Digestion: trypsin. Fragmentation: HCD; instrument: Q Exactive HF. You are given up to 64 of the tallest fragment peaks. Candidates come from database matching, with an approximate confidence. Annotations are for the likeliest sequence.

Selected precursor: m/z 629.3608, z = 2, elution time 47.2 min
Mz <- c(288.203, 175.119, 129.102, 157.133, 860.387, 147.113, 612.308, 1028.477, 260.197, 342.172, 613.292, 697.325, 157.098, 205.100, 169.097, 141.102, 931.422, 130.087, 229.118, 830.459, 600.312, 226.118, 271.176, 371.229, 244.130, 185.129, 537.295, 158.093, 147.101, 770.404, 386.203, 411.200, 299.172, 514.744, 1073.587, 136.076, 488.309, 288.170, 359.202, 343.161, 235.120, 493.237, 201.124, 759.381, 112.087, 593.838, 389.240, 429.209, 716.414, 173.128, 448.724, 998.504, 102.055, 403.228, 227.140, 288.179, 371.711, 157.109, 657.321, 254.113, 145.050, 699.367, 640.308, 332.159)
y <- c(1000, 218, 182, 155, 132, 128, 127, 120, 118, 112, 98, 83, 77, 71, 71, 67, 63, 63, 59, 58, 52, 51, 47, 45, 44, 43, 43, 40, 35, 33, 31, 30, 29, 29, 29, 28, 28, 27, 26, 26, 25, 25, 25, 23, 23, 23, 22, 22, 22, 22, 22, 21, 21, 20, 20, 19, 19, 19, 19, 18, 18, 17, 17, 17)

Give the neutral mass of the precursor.
Multiplying (m/z − 1.00728) by 2 gives a neutral mass of 1256.707 Da.

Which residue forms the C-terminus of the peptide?
K (lysine).

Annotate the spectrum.
147.113 (y1 +K) | 260.197 (y2 +I) | 389.240 (y3 +E) | 488.309 (y4 +V) | 716.414 (y6 +DI) | 830.459 (y7 +N) | 1073.587 (y9 +DK) | 537.295 (y9++) | 593.838 (y10++ +L) | 185.129 (b2 +AL) | 657.321 (b6) | 770.404 (b7 +I) | 129.102 (y1-H2O) | 130.087 (y1-NH3) | 371.229 (y3-H2O) | 157.133 (a2) | 343.161 (int. NDI) | 102.055 (E immonium)

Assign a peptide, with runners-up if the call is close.
ALDKNDIVEIK 90%

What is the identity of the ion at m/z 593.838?
That's y10++ at m/z 593.838, in other words the last 10 residues (LDKNDIVEIK), charge 2+.